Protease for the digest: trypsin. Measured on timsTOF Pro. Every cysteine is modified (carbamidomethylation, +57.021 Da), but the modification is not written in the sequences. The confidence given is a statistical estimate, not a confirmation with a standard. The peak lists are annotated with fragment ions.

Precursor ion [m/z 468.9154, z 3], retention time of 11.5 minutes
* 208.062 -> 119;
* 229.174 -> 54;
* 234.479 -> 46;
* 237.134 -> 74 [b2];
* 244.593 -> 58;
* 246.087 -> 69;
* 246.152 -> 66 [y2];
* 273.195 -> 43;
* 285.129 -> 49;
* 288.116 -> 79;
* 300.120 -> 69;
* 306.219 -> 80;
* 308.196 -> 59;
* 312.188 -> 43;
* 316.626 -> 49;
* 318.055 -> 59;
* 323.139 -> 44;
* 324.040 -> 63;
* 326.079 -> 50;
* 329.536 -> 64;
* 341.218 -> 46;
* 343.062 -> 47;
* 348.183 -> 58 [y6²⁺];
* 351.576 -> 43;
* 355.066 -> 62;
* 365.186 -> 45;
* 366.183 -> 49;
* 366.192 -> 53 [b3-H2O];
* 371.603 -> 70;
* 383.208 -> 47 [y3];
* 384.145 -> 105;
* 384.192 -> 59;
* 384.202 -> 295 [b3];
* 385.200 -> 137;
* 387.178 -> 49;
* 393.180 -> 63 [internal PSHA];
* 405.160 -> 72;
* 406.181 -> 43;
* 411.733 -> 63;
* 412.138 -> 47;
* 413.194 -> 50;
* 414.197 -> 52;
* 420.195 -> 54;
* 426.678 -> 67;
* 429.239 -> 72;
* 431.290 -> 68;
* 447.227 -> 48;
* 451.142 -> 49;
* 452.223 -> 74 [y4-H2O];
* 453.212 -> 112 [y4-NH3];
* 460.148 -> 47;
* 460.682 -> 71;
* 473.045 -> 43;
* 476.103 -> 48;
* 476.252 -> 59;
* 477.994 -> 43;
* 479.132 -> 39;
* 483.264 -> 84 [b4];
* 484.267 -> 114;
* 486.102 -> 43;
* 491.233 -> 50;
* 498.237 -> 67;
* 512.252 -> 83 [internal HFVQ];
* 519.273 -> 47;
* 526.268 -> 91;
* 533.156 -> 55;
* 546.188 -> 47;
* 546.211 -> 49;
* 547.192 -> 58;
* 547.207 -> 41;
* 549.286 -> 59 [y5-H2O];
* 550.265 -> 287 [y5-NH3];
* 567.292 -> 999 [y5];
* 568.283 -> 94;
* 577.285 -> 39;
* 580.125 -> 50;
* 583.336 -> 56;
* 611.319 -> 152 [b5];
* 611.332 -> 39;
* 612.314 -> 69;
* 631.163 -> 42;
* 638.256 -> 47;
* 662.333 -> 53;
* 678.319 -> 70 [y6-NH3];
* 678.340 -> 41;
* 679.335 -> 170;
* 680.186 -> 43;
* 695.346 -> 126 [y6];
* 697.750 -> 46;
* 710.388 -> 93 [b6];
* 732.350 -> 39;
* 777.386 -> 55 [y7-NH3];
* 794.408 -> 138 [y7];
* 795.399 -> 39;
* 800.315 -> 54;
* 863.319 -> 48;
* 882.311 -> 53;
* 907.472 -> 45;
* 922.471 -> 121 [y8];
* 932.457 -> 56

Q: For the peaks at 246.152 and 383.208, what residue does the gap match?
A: The observed gap, 137.056, agrees with the residue mass of histidine (H), 137.059.

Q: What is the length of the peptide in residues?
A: Residues: 12.

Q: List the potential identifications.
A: VHFVQVQPSHAR (very high, 99%)

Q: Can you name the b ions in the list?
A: b2, b3, b4, b5 and b6.

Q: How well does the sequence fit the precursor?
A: m/z calculated: 468.9213. Resulting error: -12.7 ppm.